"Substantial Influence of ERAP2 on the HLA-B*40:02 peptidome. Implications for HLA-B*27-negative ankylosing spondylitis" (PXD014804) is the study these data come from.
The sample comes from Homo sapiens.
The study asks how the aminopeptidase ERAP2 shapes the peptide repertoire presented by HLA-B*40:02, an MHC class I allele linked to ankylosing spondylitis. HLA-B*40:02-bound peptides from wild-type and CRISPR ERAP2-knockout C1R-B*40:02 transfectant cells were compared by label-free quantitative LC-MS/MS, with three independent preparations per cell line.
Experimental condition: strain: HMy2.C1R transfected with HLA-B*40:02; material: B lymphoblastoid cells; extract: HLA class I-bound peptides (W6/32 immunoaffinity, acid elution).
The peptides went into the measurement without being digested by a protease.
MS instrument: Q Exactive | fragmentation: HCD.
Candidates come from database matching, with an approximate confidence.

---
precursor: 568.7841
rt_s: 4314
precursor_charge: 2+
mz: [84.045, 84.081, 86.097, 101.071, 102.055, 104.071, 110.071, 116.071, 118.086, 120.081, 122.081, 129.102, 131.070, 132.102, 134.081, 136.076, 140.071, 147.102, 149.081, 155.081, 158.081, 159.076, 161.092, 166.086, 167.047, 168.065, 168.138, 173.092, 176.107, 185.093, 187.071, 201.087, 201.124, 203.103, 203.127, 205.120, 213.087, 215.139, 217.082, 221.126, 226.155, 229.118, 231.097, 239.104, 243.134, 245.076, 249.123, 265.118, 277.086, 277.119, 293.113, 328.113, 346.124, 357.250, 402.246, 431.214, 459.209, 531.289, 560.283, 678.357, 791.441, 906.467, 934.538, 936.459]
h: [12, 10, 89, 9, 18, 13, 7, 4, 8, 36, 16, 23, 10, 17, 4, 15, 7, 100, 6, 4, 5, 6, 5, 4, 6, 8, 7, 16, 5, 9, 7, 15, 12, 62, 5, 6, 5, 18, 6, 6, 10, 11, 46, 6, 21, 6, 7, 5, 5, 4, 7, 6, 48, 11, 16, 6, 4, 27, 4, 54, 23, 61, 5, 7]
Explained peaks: imm(E-H2O) 84.05; imm(L/I) 86.10; imm(E) 102.06; imm(F) 120.08; y1 132.10; DL-CO internal 201.12; a2 203.10; b2-H2O 213.09; ED-CO internal 217.08; DL internal 229.12; b2 231.10; ED internal 245.08; FE-CO internal 249.12; FE internal 277.12; b3-H2O 328.11; b3 346.12; y3 402.25; a4 431.21; b4 459.21; y4 531.29; y5 678.36; y6 791.44; y7 906.47
Best candidate: TEDLFENRL (prob. 0.99)
Monoisotopic mass: 1135.5510 Da | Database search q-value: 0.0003 | Source protein: La-related protein 4B (LARP4B, Q92615) | Location: 546-554 | Observed mass: 1135.554 Da | Stretches of unproven order: T1-E2, N7-R8